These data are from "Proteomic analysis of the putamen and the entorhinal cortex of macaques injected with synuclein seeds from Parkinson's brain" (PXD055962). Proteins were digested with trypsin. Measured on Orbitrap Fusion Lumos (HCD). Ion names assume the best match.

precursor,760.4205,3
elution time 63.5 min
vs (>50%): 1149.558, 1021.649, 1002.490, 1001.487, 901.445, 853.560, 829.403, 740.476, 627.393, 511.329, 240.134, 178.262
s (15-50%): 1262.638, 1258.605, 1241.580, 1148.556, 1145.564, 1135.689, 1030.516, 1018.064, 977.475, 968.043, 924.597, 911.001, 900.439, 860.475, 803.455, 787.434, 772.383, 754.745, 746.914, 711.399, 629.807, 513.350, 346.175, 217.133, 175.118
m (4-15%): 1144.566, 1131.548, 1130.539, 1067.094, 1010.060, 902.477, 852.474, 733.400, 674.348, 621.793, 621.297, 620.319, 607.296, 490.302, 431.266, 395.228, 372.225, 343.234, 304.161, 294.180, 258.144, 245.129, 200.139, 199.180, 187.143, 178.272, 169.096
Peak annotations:
1021.649 → y9
853.560 → y7
740.476 → y6
627.393 → y5
511.329 → y9^2
911.001 → y16^2
513.350 → y4
175.118 → y1
346.175 → b3
746.914 → y13^2
1258.605 → b11
924.597 → y8
1018.064 → y18^2
217.133 → a2
860.475 → y15^2
787.434 → b7
711.399 → y19^3
1241.580 → b11-17
1135.689 → y10
754.745 → precursor-17^3
803.455 → y14^2
1030.516 → b9
1145.564 → b10+i
169.096 → int PA
1144.566 → b10
245.129 → b2
200.139 → y3-17^2
674.348 → b6
Top hit: FPTLTNINENNPALLNPIKR (0.98)
Modifications: none | Chemical formula: C102H167N29O30 | Calculated monoisotopic mass: 2278.2434 Da | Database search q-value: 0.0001 | From protein: NADH-ubiquinone oxidoreductase chain 5 (ND5, A0A895G7J6) | Position in protein: 437-456 | Stretches of unproven order: N8-E9, P17-K19
Apparently also in the isolation window: GSLLFTAGPLEEER/2 at m/z 759.89, with b3 258.144, y2 304.161, y6 772.383, y7 829.403, y8 900.439, y9 1001.487, y10 1148.556